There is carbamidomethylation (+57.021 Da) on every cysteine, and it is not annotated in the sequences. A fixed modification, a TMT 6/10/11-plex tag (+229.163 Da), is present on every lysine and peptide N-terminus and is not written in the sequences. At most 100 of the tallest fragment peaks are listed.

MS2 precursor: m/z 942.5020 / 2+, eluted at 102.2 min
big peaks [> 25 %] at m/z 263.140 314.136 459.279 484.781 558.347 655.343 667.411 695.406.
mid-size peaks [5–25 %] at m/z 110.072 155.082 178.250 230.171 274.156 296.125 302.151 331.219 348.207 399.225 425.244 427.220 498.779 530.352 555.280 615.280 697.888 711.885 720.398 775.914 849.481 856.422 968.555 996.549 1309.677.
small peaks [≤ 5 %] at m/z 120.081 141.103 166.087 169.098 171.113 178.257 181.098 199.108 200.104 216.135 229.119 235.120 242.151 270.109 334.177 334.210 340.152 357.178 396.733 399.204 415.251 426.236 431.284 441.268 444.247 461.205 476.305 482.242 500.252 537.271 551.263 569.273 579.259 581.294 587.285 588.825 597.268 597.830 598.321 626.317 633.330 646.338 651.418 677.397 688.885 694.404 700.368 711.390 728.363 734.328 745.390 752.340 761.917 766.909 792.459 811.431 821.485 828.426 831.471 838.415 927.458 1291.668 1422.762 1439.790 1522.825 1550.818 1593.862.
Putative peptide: TQVHPGFPTDLQAPF
P(correct): 0.99
Theoretical neutral mass: 1882.9780 Da; Mass error: +6.1 ppm; Bond coverage: 13 of 14; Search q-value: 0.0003; Protein: UDP-N-acetylglucosamine 1-carboxyvinyltransferase (murA, B8FZ31); Position in protein: 295-309; Taxon: Desulfitobacterium hafniense; Termini: one end was not made by the enzyme; Order not shown by the fragments: P8-T9
Identified fragments: imm(H) 110.072, imm(F) 120.081, int(AP-CO) 141.103, int(PG) 155.082, y1 166.087, int(AP) 169.098, int(PT-CO) 171.113, int(PT-H2O) 181.098, int(PT) 199.108, int(QA) 200.104, int(DL) 229.119, intact tag 230.171, int(HP) 235.120, int(LQ) 242.151, y2 263.140, int(PTD-H2O) 296.125, int(PGF) 302.151, int(PTD) 314.136, b1 331.219, y3 334.177, int(DLQ) 357.178, int(PGFP) 399.204, int(PTDL) 427.220, a2 431.284, b2-H2O 441.268, b2 459.279, int(FPTD) 461.205, b7^2 498.779, int(PGFPT) 500.252, a3 530.352, int(PTDLQ) 555.280, b3 558.347, b9-H2O^2 588.825, b9^2 597.830, int(PGFPTD) 615.280, int(PTDLQA) 626.317, b10-H2O^2 646.338, b10^2 655.343, a4 667.411, b4-H2O 677.397, b4 695.406, b11^2 711.885, b12-H2O^2 766.909, b12^2 775.914, b5 792.459, b13^2 811.431, a6 821.485, b6-H2O 831.471, b6 849.481, a7 968.555, b7 996.549, b10-H2O 1291.668, b10 1309.677, b11 1422.762, a12 1522.825, b12 1550.818

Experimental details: Taxonomy: Desulfitobacterium hafniense DCB-2. Sample details: strain: DCB-2; material: cells; extract: OFF-Gel peptide fraction; fraction: 04. Proteins were cut into peptides with trypsin. Acquisition: HCD on Orbitrap Fusion Lumos.